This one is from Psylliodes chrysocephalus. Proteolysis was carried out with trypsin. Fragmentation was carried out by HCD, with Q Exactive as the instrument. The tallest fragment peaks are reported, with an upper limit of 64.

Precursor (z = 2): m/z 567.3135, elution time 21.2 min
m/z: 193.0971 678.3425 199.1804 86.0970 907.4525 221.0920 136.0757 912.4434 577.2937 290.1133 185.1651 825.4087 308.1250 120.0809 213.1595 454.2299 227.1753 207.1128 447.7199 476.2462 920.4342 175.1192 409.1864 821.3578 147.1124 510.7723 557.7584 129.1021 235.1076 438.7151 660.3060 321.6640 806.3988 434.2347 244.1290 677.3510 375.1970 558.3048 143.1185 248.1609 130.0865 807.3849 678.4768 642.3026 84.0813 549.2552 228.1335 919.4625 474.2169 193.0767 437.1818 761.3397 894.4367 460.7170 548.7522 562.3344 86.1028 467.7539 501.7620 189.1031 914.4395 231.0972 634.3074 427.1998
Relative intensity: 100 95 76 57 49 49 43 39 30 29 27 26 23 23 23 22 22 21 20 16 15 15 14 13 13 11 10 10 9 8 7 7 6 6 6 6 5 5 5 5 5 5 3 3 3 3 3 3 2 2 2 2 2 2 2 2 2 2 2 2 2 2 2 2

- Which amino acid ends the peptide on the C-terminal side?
  Lysine (K)

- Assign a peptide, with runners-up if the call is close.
  LITEDKWTK
Est. probability: 99%
Runners-up: none in contention

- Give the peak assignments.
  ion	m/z
a2	199.1804
immonium L/I	86.0970
y7	907.4525
y7++	454.2299
b2	227.1753
y1	147.1124
y8++	510.7723
y1-H2O	129.1021
y6	806.3988
y3	434.2347
precursor-H2O++	558.3048
y2	248.1609
y1-NH3	130.0865
immonium K-NH3	84.0813
internal TEDK	474.2169
y4	562.3344
y8-H2O++	501.7620

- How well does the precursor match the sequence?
  Calc. m/z 567.3137, error -0.3 ppm.

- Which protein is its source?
  non-specific serine/threonine protein kinase (PSYICH_LOCUS4557, A0A9P0CR31), residues 6752 to 6760.

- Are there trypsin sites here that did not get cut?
  1 left uncut: after K6.